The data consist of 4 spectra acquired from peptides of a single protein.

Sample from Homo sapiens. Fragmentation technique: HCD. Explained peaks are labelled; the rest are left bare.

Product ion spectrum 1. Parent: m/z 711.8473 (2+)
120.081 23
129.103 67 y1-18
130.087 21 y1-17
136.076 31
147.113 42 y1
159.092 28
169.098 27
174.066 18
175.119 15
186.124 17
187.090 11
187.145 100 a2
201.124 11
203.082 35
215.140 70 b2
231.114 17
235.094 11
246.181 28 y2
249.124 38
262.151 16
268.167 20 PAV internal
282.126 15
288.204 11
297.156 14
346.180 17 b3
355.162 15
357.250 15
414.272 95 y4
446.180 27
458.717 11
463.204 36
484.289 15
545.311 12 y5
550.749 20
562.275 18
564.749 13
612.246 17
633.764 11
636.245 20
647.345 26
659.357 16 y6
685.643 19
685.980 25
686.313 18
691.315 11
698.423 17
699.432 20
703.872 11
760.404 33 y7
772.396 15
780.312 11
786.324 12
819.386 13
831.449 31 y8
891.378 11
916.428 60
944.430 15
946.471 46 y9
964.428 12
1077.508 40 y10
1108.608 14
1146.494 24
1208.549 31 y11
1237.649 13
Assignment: TLMMDATNMPAVK (very high, 99%)

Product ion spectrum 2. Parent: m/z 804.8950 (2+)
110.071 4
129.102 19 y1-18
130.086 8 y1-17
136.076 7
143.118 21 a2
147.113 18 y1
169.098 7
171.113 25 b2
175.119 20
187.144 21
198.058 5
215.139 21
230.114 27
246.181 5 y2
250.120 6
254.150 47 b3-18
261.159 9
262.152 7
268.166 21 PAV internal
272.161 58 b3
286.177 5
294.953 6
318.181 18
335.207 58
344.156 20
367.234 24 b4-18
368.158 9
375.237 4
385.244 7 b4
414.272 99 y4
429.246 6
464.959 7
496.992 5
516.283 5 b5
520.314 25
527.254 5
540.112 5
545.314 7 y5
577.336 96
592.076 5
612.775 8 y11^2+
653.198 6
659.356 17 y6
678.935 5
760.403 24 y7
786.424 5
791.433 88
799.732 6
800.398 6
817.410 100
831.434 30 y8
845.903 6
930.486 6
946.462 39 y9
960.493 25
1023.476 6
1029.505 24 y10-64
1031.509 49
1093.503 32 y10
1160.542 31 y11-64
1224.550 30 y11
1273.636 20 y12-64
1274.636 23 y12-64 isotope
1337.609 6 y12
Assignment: AVTLMM[Oxidation]DATNMPAVK (very high, 99%)

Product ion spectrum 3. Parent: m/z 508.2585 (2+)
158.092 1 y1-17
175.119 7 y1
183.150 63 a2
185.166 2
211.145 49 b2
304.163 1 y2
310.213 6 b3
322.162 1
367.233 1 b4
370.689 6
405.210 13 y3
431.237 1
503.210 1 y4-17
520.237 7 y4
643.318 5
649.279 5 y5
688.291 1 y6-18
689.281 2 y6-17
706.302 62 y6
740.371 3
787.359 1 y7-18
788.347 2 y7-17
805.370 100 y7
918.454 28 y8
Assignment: PLVGEDTER (very high, 99%)

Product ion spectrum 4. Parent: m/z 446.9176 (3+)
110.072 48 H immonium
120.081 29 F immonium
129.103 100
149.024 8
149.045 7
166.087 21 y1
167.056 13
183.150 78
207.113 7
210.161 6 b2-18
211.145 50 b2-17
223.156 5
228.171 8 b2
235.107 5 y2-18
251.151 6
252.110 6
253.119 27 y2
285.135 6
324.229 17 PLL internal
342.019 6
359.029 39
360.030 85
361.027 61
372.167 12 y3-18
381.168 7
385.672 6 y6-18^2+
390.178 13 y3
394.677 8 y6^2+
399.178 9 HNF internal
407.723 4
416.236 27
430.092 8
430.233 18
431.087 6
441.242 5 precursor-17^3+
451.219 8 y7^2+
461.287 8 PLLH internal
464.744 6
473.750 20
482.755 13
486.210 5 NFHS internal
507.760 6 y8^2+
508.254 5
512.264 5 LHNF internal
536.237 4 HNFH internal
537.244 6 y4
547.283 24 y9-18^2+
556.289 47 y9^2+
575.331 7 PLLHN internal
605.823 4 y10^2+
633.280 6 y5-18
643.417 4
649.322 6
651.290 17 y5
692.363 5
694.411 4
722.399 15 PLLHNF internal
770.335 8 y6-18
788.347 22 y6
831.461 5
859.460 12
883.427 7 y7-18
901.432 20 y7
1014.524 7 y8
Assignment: KVPLLHNFHSF (very high, 99%)

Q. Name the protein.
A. Squalene synthase (FDFT1, P37268).

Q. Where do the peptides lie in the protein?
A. KVPLLHNFHSF (93-103), PLVGEDTER (195-203), AVTLMMDATNMPAVK (321-335), TLMMDATNMPAVK (323-335).

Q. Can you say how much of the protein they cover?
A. Residues covered: 35; residues in the protein: 417; coverage: 8%.